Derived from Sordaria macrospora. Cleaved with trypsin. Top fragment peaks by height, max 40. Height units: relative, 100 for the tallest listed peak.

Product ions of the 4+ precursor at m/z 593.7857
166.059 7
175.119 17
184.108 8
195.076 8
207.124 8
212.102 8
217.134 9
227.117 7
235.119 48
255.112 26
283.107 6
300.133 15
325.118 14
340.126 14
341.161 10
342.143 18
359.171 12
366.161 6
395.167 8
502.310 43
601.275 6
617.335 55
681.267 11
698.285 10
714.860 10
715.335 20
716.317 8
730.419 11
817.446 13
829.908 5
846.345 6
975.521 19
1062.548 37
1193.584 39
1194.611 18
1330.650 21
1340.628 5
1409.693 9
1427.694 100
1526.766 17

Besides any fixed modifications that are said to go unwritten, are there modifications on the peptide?
No.

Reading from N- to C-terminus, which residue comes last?
Arginine, written R.

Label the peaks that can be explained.
175.119 [y1 +R], 502.310 [y4 +AQK], 617.335 [y5 +D], 730.419 [y6 +L], 817.446 [y7 +S], 975.521 [y9 +GT], 1062.548 [y10 +S], 1193.584 [y11 +M], 1330.650 [y12 +H], 1427.694 [y13 +P], 1526.766 [y14 +V], 212.102 [b2 +NP], 359.171 [b3 +F], 846.345 [b9], 1409.693 [y13-18], 195.076 [b2-17], 341.161 [b3-18], 342.143 [b3-17], 698.285 [b8-17], 184.108 [a2], 207.124 [PH-28 internal], 235.119 [PH internal], 366.161 [PHM internal]

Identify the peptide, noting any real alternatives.
NPFGGGNAMVPHMSGTSLDAQKR
Estimated confidence: 0.99
Alternative assignments: none in contention

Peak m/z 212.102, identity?
Assignment for m/z 212.102: b2, i.e. the first 2 residues (NP), charge 1+.

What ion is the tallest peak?
At m/z 1427.694: y13, corresponding to the last 13 residues (PHMSGTSLDAQKR), charge 1+.

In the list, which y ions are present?
y1, y4, y5, y6, y7, y9, y10, y11, y12, y13 and y14.

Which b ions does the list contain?
b2, b3 and b9.